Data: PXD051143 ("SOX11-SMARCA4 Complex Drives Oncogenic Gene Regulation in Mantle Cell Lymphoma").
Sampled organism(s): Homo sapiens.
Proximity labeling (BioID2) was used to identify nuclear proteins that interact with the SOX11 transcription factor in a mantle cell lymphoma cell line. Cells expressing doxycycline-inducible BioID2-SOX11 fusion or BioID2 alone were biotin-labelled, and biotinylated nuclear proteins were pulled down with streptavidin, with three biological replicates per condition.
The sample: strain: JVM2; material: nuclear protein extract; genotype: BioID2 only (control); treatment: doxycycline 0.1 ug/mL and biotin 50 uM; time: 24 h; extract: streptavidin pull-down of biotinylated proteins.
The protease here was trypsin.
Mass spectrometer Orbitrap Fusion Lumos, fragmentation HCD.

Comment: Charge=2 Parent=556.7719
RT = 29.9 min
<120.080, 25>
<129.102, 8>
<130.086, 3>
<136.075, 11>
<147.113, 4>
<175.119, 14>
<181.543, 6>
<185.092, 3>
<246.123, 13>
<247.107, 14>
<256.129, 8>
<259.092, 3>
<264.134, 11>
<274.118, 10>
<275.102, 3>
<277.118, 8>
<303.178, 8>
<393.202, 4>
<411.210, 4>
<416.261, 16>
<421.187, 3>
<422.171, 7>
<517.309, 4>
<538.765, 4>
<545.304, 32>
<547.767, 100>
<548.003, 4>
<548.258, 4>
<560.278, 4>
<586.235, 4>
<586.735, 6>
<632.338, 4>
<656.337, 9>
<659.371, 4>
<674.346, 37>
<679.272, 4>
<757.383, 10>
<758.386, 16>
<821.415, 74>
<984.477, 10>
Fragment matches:
mz,ion
120.080,imm. F
136.075,imm. Y
175.119,y1
259.092,EE internal
264.134,a2
274.118,b2-18
275.102,b2-17
277.118,FE internal
303.178,y2
411.210,y6(2+)
416.261,y3
421.187,b3-18
422.171,b3-17
545.304,y4
547.767,p-18(2+)
548.258,p-17(2+)
656.337,y5-18
674.346,y5
679.272,b5-18
821.415,y6
984.477,y7
Suggested sequence: QYFEEIQR
Certainty: 99%
Other contenders: none in contention
Modified residues: none
Share of listed intensity explained: 77%
Cleavages seen: 7 of 7
Protein's organism: Homo sapiens
Observed mass: 1111.529 Da
Order not shown by the fragments: none